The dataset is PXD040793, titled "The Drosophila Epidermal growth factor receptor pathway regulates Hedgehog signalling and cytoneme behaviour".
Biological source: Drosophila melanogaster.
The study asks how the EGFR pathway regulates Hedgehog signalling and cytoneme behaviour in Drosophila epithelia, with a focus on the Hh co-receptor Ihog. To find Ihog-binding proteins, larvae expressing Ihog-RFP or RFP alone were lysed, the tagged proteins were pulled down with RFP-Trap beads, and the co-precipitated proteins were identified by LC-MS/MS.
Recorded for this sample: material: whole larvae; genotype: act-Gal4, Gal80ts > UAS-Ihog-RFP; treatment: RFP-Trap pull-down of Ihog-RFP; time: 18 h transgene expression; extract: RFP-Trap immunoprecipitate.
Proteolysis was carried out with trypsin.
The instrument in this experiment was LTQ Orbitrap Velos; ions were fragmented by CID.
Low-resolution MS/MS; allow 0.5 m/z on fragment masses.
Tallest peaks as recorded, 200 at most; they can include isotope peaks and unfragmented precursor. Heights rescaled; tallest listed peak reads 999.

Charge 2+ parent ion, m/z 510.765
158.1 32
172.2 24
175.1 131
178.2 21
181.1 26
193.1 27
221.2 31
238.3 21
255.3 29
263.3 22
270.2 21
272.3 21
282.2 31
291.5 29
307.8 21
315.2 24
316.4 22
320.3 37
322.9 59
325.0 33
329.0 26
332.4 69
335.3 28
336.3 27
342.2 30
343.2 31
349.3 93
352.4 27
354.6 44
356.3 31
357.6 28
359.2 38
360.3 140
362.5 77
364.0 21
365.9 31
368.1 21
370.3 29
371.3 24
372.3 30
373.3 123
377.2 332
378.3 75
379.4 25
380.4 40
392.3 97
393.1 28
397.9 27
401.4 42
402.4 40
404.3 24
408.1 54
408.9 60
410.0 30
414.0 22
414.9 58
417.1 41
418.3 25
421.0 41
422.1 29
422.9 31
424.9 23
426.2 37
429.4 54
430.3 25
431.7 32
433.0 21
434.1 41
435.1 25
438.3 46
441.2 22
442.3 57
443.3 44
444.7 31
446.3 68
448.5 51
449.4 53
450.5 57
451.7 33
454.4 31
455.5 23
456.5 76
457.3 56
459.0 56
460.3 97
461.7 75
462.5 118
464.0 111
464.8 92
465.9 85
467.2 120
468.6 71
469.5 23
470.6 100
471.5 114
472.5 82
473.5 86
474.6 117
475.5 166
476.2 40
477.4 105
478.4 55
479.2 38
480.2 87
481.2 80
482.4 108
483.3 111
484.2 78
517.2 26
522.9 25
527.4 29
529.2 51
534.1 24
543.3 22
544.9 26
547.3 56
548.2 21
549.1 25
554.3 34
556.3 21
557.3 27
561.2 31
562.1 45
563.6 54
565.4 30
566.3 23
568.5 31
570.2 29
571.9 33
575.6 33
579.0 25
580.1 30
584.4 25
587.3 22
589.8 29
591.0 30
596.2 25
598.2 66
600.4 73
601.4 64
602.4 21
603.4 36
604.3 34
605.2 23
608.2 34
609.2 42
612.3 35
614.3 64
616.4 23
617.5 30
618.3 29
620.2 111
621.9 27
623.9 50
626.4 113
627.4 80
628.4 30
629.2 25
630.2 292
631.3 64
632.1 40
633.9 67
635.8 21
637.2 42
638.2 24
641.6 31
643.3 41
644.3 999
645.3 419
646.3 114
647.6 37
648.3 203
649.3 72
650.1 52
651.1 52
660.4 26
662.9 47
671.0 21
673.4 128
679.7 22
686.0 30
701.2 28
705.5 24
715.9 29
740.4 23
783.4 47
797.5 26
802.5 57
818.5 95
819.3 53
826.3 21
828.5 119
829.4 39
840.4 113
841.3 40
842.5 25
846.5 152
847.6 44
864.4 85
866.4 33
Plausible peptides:
* YGRPSSPTR (0.99)
Modified residues: none
Molecular formula: C43H69N15O14
Theoretical neutral mass: 1019.5148 Da
Cleavages seen: 6 of 8
Neutral mass: 1019.515 Da
Stretches of unproven order: Y1-G2, P7-T8
Matched peaks:
y1: 175.1
b2: 221.2
a3: 349.3
b3-H2O: 359.2
b3-NH3: 360.3
y3: 373.3
b3: 377.2
b3 iso1: 378.3
y4: 460.3
y5: 547.3
y5 iso1: 548.2
y6-H2O: 626.4
y6: 644.3
y6 iso1: 645.3
b6: 648.3
b6 iso1: 649.3
a8: 818.5
b8-H2O: 828.5
b8: 846.5
b8 iso1: 847.6